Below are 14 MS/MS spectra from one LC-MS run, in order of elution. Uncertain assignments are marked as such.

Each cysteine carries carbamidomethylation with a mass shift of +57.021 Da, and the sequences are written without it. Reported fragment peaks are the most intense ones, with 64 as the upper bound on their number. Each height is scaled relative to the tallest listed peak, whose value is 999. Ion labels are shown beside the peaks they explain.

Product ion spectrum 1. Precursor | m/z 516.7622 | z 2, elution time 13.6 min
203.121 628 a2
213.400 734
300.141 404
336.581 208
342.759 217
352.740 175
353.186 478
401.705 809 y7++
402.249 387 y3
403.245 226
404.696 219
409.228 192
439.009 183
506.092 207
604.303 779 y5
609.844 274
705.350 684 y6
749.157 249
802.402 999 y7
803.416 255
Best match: MVPTSDK[Acetyl]GR, probability 0.99

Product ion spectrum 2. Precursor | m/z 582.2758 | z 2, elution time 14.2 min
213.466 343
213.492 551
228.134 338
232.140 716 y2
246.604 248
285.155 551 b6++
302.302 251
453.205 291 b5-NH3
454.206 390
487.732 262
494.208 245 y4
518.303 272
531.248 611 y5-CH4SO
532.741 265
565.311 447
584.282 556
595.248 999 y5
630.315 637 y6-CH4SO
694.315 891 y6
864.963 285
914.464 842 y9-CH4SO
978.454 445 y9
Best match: NAGGK[Acetyl]VTM[Oxidation]DGR, probability 0.99

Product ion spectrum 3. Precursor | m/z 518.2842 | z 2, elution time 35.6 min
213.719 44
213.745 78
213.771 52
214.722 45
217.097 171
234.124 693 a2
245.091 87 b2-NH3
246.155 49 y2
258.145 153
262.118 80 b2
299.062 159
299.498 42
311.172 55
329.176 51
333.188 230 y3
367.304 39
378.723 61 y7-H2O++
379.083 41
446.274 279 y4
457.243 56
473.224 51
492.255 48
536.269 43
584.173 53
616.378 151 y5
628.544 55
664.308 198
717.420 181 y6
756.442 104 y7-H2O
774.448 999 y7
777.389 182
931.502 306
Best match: NFGTK[Acetyl]ISAR, probability 0.99

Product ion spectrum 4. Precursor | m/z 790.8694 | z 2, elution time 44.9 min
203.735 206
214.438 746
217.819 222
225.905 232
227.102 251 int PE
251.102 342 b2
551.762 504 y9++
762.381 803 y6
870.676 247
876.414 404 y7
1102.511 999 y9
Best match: YSLDPENPTK[Acetyl]SCK, probability 0.80; else YSLDPENPTKSCK[Acetyl], probability 0.10
The doubt is over which residue is modified.

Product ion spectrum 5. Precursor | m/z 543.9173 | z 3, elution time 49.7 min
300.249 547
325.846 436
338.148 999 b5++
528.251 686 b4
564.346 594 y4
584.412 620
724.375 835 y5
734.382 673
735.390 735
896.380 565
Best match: HGK[Acetyl]YM[Oxidation]ACCLLYR, probability 0.75; else [Acetyl]-HGKYM[Oxidation]ACCLLYR, probability 0.10
The doubt is over which residue is modified.

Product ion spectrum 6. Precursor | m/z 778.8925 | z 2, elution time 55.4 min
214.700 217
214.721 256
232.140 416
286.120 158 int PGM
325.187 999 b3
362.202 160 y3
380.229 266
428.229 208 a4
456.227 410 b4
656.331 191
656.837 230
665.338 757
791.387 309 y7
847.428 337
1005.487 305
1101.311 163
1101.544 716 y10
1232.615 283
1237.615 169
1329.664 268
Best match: K[Acetyl]PGMPNVSNDLSQK, probability 0.90

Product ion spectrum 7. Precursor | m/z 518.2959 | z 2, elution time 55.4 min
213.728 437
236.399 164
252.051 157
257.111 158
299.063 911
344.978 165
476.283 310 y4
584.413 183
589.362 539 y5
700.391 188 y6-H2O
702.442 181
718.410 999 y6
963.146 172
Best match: FK[Acetyl]ELSTLR, probability 0.85; else something unlisted, probability 0.15

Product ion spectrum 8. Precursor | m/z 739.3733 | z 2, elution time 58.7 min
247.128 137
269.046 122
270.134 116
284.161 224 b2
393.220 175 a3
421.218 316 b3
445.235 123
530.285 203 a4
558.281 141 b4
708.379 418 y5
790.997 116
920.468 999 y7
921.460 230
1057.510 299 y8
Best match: [Acetyl]-AK[Acetyl]HHPDLIFCR, probability 0.90

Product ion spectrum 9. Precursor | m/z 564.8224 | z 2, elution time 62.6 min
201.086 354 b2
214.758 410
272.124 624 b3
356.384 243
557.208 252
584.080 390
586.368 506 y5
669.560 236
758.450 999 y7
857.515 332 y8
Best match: [Acetyl]-SAAVTAGK[Acetyl]LAR, probability 0.90

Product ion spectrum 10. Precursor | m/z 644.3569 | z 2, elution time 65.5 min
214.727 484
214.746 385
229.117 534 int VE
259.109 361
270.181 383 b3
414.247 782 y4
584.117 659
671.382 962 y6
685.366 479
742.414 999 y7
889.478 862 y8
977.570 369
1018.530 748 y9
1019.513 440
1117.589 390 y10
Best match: GIVEFASK[Acetyl]PAAR, probability 0.99

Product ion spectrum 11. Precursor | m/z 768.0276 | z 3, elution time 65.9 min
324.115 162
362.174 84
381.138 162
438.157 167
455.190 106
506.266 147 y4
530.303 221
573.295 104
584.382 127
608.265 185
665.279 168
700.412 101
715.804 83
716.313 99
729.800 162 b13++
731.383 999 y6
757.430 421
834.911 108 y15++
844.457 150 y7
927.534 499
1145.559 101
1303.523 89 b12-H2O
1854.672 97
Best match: ESCSK[Acetyl]HASGTSFHLPQPSFR, probability 0.55; else something unlisted, probability 0.45

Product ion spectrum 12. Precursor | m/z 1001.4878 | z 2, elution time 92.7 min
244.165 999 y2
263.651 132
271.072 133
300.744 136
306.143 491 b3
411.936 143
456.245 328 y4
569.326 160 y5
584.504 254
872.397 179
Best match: AAYFGVYDTAK[Acetyl]GM[Oxidation]LPDPK, probability 0.60; else something unlisted, probability 0.40

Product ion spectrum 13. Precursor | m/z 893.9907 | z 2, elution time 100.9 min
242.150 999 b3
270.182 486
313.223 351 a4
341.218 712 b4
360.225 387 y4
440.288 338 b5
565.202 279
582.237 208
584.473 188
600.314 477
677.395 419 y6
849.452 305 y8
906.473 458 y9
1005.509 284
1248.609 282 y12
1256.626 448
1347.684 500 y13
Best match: GALVVVNDLGGDFK[Acetyl]GVGK, probability 0.90

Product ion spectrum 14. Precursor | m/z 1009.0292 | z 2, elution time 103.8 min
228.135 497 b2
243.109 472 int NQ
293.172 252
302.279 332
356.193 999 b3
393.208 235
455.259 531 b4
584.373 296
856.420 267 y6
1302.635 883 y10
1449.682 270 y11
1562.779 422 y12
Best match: LNQVIFPVSYNDK[Acetyl]FYK, probability 0.80; else LNQVIFPVSYNDKFYK[Acetyl], probability 0.05
The doubt is over which residue is modified.

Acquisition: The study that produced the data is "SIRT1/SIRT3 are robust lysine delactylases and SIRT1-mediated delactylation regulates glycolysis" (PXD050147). Species sampled: Homo sapiens. Conditions of this sample: strain: HepG2; material: cells; health: hepatoblastoma; genotype: wild type; extract: lysine acetylation peptide enrichment (pan anti-Kac). The protease used was trypsin. Data were collected with HCD fragmentation on Q Exactive HF.